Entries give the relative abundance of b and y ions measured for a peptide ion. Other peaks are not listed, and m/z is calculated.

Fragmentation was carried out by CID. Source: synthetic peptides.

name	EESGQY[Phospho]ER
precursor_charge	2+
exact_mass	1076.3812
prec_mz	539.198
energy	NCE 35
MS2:
175.119(100) = y1
259.092(160) = b2
304.162(300) = y2
338.129(40) = y4^2
346.124(110) = b3
366.639(270) = y5^2
403.146(80) = b4
410.155(999) = y6^2
474.677(210) = y7^2
531.205(210) = b5
547.191(939) = y3
675.250(80) = y4
732.271(290) = y5
819.303(240) = y6
903.277(270) = b7
//

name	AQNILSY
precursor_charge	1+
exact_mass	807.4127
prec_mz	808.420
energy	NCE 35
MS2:
269.113(20) = y2
314.146(30) = b3
382.197(30) = y3
427.230(170) = b4
495.281(160) = y4
540.314(999) = b5
609.324(500) = y5
627.346(869) = b6
737.383(10) = y6
//

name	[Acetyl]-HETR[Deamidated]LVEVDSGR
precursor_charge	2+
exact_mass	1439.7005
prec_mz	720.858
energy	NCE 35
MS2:
232.140(20) = y2
309.119(150) = b2
319.172(290) = y3
331.659(20) = y6^2
410.167(120) = b3
434.199(230) = y4
437.735(20) = y8^2
504.261(20) = b8^2
516.278(20) = y9^2
533.268(330) = y5
567.252(120) = b4
605.291(10) = b10^2
631.323(100) = y11^2
633.802(90) = b11^2
662.310(669) = y6
680.336(350) = b5
761.379(500) = y7
779.405(300) = b6
874.463(999) = y8
908.447(180) = b7
1007.516(250) = b8
1031.548(150) = y9
1122.543(190) = b9
1132.596(230) = y10
1209.575(20) = b10
1261.638(250) = y11
1266.596(30) = b11
//